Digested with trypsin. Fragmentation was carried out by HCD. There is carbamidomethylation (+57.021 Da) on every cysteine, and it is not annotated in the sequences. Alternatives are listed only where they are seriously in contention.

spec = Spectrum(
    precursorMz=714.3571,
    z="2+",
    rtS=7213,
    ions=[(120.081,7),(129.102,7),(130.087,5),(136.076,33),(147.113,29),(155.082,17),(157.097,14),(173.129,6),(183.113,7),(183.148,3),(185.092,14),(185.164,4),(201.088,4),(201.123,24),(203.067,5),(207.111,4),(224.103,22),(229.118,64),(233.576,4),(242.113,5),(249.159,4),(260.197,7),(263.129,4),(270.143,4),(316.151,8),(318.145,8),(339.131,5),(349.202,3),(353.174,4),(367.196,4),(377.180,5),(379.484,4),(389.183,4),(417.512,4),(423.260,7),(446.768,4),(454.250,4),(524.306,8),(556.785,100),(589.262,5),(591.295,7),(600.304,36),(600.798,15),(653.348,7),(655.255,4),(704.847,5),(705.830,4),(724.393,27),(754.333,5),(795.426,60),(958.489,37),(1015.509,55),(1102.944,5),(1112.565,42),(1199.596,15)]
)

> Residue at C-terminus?
Lysine, symbol K.

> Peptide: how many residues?
The peptide has 13 residues.

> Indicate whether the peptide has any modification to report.
Negative.

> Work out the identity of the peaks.
y(1) +K 147.11 | y(2) +L 260.20 | y(3) +Y 423.26 | y(4) +T 524.31 | y(5) +E 653.35 | y(6) +A 724.39 | y(7) +A 795.43 | y(8) +Y 958.49 | y(9) +G 1015.51 | y(10) +P 1112.57 | y(10)^2 556.79 | y(11) +S 1199.60 | y(11)^2 600.30 | b(2) +LD 229.12 | b(3) +S 316.15 | y(1)-H2O 129.10 | y(1)-NH3 130.09 | y(11)-H2O^2 591.30 | a(2) 201.12 | int PG 155.08 | int SP-CO 157.10 | int SP 185.09 | int AE 201.09 | int DS 203.07 | int SPG-H2O 224.10 | int SPG 242.11 | int PGY 318.15 | int PGYA 389.18 | int PGYAAE 589.26 | immonium Y 136.08

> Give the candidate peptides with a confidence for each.
LDSPGYAAETYLK
Reliability: 0.99